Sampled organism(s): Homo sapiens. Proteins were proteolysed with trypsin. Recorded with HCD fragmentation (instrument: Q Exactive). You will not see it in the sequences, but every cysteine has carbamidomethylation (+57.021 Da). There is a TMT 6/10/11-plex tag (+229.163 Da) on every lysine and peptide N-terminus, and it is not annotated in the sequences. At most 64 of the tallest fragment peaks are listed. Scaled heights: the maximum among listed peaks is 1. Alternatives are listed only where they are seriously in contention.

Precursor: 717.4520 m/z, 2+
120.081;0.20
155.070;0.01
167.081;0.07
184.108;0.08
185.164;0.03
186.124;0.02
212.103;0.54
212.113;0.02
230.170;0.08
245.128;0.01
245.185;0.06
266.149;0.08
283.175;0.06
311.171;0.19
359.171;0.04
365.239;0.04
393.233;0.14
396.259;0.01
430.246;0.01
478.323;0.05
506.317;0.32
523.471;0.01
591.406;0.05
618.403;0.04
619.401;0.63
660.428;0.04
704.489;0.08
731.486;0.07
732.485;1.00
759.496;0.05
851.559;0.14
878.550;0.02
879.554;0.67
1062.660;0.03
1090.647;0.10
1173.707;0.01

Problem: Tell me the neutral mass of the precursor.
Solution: Mass (neutral) 1432.889 Da, computed as (m/z − 1.00728) × 2.

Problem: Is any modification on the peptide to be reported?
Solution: The answer is no.

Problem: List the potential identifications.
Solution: YLLLFPNVLL (99%)

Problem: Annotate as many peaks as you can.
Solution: 120.081 [immonium F], 184.108 [PN-CO internal], 212.103 [PN internal], 230.170 [cleaved tag], 245.128 [FP internal], 245.185 [y2], 311.171 [PNV internal], 359.171 [FPN internal], 365.239 [a1], 393.233 [b1], 478.323 [a2], 506.317 [b2], 591.406 [a3], 619.401 [b3], 704.489 [a4], 732.485 [b4], 851.559 [a5], 879.554 [b5], 1062.660 [a7], 1090.647 [b7]